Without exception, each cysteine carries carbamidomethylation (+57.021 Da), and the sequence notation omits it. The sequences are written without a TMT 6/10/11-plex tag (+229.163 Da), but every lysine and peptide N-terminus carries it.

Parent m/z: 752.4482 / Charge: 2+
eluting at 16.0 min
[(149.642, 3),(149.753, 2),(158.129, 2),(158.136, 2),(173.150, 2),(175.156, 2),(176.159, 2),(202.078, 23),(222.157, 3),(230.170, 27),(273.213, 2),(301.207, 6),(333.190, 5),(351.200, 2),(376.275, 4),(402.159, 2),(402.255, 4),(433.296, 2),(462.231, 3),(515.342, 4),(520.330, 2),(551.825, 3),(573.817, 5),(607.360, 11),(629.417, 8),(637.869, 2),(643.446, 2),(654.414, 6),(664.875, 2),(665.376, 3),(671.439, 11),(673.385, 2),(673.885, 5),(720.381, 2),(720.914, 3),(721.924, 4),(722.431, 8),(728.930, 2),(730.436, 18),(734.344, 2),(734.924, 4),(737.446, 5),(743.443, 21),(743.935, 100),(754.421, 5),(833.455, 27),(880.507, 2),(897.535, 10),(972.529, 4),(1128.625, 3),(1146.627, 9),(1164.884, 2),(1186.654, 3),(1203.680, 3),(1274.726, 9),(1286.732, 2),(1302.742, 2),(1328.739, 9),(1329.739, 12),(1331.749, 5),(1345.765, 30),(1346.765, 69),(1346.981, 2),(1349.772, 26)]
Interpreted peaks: 743.935: precursor-NH3²⁺; 230.170: cleaved tag; 833.455: y6; 743.443: precursor-H2O²⁺; 671.439: b4; 607.360: y4; 897.535: b6; 654.414: b4-NH3; 301.207: b1; 376.275: y1; 515.342: b3; 402.255: b2; 972.529: y7-NH3; 1128.625: b9; 551.825: y8²⁺; 1203.680: y9; 1186.654: y9-NH3; 520.330: y3; 273.213: a1; 643.446: a4; 433.296: y2; 880.507: b6-NH3
Peptide call: ATIRPESSGK
Reliability: firm
Alternative assignments: none in contention
Matched intensity: 46%
Cleavages seen: 8 of 9
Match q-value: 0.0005
Protein match: OmpA-like domain-containing protein (AOB46_15340, A0A0N1KSL1)
Neutral mass: 1502.882 Da

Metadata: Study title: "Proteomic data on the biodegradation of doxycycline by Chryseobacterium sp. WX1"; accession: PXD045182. The material is from Chryseobacterium sp. P567. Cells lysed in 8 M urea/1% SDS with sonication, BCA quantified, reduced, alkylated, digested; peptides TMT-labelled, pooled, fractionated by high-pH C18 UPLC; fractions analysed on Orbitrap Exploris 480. Enzymatic digestion was performed using trypsin. Mass spectrometer Orbitrap Exploris 480, fragmentation HCD.